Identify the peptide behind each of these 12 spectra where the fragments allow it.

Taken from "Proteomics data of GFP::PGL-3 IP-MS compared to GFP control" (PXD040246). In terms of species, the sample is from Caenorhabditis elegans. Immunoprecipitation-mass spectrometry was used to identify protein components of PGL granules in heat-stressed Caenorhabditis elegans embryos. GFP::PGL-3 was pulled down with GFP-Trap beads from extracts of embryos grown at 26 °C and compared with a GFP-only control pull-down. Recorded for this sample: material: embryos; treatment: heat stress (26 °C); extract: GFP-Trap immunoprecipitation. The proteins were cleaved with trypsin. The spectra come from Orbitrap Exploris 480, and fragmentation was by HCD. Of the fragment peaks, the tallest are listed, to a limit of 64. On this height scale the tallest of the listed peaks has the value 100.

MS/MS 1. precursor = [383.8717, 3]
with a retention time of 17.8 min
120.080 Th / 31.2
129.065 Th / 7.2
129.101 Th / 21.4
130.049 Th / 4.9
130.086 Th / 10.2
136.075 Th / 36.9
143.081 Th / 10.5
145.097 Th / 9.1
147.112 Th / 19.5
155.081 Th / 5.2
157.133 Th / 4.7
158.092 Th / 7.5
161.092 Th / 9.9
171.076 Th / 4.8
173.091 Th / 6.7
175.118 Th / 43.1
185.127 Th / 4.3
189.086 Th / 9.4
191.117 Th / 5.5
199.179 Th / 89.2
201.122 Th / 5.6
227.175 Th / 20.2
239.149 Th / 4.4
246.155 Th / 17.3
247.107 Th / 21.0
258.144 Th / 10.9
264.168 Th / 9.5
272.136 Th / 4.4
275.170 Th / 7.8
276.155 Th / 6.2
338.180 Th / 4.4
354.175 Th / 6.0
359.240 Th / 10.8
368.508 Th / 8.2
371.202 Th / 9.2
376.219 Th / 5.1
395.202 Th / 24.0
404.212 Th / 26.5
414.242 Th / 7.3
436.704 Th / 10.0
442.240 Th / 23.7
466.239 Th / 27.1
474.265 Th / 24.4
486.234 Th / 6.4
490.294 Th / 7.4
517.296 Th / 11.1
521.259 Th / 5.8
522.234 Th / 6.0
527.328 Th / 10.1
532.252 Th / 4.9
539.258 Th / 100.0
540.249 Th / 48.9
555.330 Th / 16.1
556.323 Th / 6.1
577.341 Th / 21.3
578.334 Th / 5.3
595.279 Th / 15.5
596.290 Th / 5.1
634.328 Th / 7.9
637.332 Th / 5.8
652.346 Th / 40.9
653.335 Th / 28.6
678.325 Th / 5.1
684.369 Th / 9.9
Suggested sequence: VRDALEAGYR
Confidence: secure
Other contenders: none
Mass error: -0.5 ppm
Backbone bonds with an ion: 7 of 9
Residues the ladder does not order: V1-D3
What each peak is:
mz,ion
175.118,y1
338.180,y2
395.202,y3
466.239,y4
595.279,y5
371.202,b3
442.240,b4
555.330,b5
684.369,b6
158.092,y1-NH3
239.149,b2-NH3
120.080,b2-NH3++
354.175,b3-NH3
414.242,a4
527.328,a5
136.075,imm(Y)

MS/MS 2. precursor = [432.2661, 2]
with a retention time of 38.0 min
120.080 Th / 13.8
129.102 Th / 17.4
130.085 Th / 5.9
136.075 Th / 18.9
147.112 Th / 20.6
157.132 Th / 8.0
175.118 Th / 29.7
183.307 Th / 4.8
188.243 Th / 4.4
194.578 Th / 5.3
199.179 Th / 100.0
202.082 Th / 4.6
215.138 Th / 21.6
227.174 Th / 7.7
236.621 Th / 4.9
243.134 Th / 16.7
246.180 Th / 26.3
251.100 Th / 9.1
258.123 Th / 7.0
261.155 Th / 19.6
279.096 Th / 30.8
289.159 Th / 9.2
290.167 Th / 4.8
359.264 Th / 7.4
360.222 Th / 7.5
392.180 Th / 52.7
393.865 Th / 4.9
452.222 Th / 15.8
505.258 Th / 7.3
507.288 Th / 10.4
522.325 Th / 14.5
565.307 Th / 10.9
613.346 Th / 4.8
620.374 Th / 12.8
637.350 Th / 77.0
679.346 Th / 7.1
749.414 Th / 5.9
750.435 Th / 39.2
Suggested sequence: LIDYLVK
Confidence: probable
Other contenders: none
Mass error: +1.4 ppm
Backbone bonds with an ion: 6 of 6
Residues the ladder does not order: none
What each peak is:
mz,ion
147.112,y1
246.180,y2
359.264,y3
522.325,y4
637.350,y5
750.435,y6
227.174,b2
505.258,b4
129.102,y1-H2O
130.085,y1-NH3
199.179,a2
251.100,internal-DY-CO
279.096,internal-DY
392.180,internal-IDY
136.075,imm(Y)

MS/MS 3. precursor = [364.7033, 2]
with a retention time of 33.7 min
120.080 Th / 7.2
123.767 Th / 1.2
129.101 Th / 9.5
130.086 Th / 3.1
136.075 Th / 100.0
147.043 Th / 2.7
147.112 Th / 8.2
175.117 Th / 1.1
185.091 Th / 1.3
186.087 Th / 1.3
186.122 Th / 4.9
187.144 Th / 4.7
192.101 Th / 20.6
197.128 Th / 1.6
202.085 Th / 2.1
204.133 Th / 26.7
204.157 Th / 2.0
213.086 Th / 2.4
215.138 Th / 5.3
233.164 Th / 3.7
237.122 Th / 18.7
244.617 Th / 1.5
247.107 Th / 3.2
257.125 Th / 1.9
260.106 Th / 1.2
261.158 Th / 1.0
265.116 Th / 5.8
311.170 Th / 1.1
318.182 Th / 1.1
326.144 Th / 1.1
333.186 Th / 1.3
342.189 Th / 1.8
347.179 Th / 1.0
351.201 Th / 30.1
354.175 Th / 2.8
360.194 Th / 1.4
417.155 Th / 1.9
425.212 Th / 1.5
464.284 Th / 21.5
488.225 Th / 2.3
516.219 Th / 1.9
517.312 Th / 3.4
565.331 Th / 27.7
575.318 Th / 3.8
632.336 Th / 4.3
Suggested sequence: unknown

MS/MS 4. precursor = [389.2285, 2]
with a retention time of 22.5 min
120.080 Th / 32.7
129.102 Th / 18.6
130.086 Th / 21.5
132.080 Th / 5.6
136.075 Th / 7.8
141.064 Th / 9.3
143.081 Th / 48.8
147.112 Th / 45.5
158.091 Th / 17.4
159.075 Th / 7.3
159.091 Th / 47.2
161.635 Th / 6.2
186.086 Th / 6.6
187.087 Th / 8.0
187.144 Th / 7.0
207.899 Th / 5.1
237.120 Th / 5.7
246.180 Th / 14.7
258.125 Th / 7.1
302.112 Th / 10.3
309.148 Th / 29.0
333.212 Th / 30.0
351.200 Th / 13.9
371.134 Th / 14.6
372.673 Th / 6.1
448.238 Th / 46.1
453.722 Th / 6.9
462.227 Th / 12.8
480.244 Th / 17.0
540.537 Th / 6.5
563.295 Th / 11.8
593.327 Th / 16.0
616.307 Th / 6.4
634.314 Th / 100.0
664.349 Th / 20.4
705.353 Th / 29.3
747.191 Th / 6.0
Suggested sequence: not identified

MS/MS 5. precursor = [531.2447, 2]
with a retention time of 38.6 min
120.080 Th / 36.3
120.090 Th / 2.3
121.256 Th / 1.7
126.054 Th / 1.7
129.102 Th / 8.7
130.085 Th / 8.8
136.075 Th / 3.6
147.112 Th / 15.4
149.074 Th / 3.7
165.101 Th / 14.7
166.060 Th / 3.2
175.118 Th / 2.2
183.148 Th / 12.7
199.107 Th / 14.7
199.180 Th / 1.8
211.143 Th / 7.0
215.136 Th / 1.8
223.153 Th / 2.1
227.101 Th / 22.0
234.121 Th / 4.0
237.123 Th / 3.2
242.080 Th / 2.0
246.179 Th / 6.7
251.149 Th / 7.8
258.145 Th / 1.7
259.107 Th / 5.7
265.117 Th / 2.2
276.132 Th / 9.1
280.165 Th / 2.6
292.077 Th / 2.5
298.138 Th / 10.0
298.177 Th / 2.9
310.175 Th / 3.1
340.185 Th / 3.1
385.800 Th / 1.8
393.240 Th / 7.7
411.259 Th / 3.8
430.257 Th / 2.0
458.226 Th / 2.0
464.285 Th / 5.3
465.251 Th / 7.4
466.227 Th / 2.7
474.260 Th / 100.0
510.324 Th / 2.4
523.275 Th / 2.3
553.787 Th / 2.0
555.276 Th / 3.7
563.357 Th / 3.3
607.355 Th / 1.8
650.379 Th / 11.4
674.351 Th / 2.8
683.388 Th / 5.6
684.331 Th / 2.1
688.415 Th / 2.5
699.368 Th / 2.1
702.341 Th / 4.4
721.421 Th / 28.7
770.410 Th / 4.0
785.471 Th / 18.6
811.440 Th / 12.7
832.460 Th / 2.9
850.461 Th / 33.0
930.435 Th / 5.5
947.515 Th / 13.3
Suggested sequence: MC(cam)AFLEYK
Confidence: favoured
Other contenders: none
What each peak is:
mz,ion
147.112,y1
310.175,y2
699.368,y5
770.410,y6
930.435,y7
292.077,b2
129.102,y1-H2O
130.085,y1-NH3
120.080,imm(F)
136.075,imm(Y)

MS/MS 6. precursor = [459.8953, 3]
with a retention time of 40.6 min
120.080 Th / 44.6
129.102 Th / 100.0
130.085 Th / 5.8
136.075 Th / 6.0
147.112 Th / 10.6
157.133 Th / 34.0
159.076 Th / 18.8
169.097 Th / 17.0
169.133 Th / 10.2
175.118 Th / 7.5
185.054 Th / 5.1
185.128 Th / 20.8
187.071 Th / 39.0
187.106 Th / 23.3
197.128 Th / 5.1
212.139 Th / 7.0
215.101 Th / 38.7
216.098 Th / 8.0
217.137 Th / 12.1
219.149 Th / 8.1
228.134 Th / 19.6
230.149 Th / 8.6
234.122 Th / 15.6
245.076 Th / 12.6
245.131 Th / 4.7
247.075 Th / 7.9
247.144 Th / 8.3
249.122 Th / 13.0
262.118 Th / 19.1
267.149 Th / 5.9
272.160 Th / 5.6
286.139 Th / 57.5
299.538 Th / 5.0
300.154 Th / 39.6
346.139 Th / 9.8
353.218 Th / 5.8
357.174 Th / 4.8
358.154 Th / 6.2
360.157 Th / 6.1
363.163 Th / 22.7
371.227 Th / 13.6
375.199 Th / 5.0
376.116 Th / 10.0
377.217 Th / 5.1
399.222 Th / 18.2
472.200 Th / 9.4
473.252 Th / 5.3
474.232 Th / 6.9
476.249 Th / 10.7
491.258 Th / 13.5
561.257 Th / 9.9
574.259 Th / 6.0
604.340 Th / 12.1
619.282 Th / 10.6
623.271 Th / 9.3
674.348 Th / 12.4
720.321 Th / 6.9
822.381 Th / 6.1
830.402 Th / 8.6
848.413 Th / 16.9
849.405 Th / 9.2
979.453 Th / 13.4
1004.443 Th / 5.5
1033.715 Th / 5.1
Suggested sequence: no confident match

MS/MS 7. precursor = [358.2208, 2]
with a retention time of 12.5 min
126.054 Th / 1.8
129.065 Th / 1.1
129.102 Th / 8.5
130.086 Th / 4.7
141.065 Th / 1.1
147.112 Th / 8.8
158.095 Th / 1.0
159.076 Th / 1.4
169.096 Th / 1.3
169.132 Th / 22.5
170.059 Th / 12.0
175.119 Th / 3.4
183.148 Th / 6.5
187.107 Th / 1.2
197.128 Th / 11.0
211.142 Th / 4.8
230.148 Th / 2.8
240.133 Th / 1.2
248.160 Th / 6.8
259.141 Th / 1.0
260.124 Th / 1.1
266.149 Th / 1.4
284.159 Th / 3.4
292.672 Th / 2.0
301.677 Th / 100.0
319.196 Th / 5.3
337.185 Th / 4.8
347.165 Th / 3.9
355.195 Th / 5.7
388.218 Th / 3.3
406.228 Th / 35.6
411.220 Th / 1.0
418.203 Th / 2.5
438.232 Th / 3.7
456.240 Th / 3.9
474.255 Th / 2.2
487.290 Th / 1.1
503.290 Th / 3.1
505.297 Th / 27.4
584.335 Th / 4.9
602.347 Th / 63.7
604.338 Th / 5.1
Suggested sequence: IPVSATK
Confidence: secure
Other contenders: none
Mass error: -0.8 ppm
Backbone bonds with an ion: 6 of 6
Residues the ladder does not order: none
What each peak is:
mz,ion
147.112,y1
248.160,y2
319.196,y3
406.228,y4
505.297,y5
602.347,y6
301.677,y6++
211.142,b2
129.102,y1-H2O
130.086,y1-NH3
230.148,y2-H2O
388.218,y4-H2O
487.290,y5-H2O
584.335,y6-H2O
292.672,y6-H2O++
183.148,a2
141.065,internal-SA-H2O
159.076,internal-SA
169.096,internal-VS-H2O
169.132,internal-PV-CO
187.107,internal-VS
197.128,internal-PV
260.124,internal-SAT
266.149,internal-PVS-H2O
284.159,internal-PVS
355.195,internal-PVSA
456.240,internal-PVSAT

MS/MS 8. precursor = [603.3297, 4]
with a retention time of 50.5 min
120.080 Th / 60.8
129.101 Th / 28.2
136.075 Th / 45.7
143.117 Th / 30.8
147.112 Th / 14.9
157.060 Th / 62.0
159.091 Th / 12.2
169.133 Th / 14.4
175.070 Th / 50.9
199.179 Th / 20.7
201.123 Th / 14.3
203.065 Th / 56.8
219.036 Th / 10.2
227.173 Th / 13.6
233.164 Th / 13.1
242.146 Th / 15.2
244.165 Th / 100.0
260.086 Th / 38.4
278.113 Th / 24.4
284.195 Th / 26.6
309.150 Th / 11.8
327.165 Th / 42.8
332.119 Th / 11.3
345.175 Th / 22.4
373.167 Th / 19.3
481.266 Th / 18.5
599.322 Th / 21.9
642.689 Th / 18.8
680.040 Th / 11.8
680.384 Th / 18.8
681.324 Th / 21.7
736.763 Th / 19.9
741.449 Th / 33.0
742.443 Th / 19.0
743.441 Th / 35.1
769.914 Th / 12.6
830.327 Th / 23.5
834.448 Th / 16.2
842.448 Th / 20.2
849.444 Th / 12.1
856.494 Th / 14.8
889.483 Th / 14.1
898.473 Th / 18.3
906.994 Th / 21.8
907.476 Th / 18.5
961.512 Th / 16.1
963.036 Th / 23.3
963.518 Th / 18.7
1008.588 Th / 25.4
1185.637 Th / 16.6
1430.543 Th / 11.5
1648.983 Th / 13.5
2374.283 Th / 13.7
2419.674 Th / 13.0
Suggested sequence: SDGLLLQQQIAHHLDPTSIVPK
Confidence: probable
Other contenders: none
Mass error: -4.9 ppm
Backbone bonds with an ion: 10 of 21
Residues the ladder does not order: S1-D2, L6-Q7, Q8-H13, P16-V20
What each peak is:
mz,ion
147.112,y1
244.165,y2
741.449,y7
856.494,y8
842.448,y15++
963.036,y17++
680.040,y18+++
736.763,y20+++
203.065,b2
260.086,b3
373.167,b4
481.266,b13+++
129.101,y1-H2O
769.914,y14-NH3++
175.070,a2
345.175,a4
284.195,internal-GLL

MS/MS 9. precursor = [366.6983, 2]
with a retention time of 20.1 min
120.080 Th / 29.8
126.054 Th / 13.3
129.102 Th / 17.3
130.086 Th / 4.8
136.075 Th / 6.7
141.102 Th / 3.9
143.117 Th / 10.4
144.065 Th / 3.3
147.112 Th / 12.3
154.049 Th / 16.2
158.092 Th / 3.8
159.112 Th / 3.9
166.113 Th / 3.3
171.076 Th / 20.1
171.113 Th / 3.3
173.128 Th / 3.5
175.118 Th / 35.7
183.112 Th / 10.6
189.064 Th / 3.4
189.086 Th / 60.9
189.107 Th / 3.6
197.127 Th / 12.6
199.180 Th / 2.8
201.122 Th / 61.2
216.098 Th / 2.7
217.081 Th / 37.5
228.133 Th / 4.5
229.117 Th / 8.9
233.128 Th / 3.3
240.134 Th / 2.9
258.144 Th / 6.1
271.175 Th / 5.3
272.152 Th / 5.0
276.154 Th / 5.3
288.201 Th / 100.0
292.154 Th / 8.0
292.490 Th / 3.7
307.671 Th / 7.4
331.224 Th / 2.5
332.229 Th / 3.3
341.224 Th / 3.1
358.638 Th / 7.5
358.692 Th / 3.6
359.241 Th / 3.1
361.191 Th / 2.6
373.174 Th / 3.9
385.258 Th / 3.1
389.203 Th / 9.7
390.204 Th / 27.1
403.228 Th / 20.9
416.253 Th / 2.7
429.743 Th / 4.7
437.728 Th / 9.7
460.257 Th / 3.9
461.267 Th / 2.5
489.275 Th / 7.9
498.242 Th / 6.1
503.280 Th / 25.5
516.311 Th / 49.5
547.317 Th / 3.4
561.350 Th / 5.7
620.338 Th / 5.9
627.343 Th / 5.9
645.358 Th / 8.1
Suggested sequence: unidentified

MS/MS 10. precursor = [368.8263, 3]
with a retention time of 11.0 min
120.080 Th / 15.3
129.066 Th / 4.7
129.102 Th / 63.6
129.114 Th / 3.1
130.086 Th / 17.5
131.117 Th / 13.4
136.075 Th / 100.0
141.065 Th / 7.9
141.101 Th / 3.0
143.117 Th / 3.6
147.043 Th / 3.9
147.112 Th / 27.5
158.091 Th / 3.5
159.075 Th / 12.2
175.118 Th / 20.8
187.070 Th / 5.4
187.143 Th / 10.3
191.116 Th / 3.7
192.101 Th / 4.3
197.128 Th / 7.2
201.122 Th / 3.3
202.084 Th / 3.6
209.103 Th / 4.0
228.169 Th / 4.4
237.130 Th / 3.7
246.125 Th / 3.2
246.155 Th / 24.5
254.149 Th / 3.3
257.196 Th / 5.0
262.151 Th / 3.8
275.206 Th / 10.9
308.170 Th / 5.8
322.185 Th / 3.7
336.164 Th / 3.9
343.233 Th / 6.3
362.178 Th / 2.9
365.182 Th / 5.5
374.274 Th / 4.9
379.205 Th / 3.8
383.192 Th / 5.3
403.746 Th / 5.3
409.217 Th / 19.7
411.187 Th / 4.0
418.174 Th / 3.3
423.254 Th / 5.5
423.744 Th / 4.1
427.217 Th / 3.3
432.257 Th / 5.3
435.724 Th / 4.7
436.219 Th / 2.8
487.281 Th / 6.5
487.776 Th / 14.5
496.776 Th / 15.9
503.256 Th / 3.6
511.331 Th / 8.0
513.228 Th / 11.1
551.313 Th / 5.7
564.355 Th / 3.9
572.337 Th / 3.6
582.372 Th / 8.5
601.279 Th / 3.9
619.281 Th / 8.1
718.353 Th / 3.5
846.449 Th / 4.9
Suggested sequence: none found

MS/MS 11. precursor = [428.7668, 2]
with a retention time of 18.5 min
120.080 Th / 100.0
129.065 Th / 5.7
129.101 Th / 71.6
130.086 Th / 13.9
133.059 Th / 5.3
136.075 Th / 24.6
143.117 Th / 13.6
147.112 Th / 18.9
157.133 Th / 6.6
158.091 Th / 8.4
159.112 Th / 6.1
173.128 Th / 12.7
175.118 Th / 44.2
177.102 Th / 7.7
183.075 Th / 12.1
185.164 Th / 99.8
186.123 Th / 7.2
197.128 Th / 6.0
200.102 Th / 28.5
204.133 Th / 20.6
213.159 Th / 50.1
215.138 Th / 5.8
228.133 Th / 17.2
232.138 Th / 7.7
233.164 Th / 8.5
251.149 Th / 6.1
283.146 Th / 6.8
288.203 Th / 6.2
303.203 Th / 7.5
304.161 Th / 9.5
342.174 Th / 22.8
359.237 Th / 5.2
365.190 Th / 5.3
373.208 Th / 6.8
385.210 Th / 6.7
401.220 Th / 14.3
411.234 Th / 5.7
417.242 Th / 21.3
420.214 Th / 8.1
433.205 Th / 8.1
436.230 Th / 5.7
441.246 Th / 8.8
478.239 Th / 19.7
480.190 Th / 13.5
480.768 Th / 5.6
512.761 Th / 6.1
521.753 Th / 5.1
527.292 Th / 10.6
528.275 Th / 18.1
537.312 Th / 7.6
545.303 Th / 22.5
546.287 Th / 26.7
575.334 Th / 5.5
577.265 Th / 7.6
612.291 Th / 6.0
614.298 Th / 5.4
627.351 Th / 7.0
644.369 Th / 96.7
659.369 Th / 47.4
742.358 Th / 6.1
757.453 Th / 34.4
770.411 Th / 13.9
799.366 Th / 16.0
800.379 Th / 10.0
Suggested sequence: not identified

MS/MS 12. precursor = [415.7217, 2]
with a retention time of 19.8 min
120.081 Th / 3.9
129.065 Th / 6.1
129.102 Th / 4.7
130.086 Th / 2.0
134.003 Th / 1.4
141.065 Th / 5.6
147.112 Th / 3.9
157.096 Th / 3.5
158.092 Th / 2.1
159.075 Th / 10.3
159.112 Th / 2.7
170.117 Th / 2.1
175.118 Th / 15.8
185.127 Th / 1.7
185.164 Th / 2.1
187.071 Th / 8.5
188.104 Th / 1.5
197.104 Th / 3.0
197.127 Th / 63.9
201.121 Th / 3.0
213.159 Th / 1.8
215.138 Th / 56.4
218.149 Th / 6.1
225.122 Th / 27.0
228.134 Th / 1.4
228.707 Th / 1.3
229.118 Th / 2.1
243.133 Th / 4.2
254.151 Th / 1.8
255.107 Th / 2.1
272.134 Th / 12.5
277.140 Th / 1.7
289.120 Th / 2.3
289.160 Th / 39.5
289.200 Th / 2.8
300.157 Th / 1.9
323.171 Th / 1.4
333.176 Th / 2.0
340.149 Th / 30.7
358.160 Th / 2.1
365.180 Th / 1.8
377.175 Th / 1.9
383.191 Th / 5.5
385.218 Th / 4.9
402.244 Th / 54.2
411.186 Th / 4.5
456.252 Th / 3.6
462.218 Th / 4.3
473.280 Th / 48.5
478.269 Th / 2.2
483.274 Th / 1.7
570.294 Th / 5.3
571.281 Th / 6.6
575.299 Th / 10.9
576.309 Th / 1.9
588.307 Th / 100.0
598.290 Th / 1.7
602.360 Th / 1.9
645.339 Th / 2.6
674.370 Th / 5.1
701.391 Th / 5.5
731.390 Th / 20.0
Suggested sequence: ELDALNR
Confidence: secure
Other contenders: none
Mass error: -0.6 ppm
Backbone bonds with an ion: 6 of 6
Residues the ladder does not order: none
What each peak is:
mz,ion
175.118,y1
289.160,y2
402.244,y3
473.280,y4
588.307,y5
701.391,y6
243.133,b2
358.160,b3
158.092,y1-NH3
272.134,y2-NH3
385.218,y3-NH3
456.252,y4-NH3
570.294,y5-H2O
571.281,y5-NH3
225.122,b2-H2O
340.149,b3-H2O
411.186,b4-H2O
215.138,a2
159.075,internal-DA-CO
185.127,internal-AL
187.071,internal-DA
201.121,internal-LD-CO
228.134,internal-LN
229.118,internal-LD